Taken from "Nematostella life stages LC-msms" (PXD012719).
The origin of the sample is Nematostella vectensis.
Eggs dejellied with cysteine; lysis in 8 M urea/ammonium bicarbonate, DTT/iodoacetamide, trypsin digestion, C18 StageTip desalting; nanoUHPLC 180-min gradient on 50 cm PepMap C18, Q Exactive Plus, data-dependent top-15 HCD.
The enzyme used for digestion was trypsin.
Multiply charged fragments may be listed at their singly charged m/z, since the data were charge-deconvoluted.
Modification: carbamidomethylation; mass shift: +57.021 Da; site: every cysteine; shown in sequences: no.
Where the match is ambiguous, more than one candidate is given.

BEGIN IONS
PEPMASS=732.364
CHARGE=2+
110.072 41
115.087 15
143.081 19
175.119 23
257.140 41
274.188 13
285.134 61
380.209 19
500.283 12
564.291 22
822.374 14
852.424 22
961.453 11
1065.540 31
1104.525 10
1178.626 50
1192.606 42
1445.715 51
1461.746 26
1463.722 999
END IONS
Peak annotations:
ion	m/z
a(2)	115.087
b(2)	143.081
y(1)	175.119
y(5)	564.291
y(7)	822.374
y(8)-NH3	961.453
b(10)	1104.525
y(10)	1192.606
parent	1463.722
Likeliest peptide: AAETLREEGFQGR
Confidence: 0.90
Matched intensity: 76% | Cleavages seen: 6 of 12 | Source protein: Rieske domain-containing protein (NEMVEDRAFT_v1g86396, A7RMA2) | Residues the ladder does not order: T4-R6, G9-F10, Q11-G12